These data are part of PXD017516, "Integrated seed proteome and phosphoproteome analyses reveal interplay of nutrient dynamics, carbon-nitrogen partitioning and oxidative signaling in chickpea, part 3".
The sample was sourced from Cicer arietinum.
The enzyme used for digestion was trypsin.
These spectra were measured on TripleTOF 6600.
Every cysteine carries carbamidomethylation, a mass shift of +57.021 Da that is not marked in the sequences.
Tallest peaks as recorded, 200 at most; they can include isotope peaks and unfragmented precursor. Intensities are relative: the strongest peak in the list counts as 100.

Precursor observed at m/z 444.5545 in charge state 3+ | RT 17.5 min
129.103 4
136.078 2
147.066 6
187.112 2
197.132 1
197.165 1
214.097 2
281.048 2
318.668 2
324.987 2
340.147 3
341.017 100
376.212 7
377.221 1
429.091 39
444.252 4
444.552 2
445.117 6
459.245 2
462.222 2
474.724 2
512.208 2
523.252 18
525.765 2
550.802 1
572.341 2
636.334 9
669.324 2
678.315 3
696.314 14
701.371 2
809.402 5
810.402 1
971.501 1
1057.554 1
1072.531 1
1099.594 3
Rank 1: KYSTSELM(+15.99)ASAK
How sure: 0.90
Mods: oxidation on M8
Molecular formula: C56H94N14O21S
Calculated monoisotopic mass: 1330.6439 Da
Bonds covered: 3 of 11
From protein: Nodulin-related protein 1-like (LOC101494085, A0A1S2YIQ0)
Residues: 10-21
Fragment annotation:
  376.21 y4
  523.25 y5
  636.33 y6
  318.67 y6^2
  696.31 b6
  809.40 b7
  462.22 b4-H2O
  678.32 b6-H2O
  340.15 b6-NH3^2
  444.55 precursor^3
  136.08 imm. Y
  810.40 b7 isotope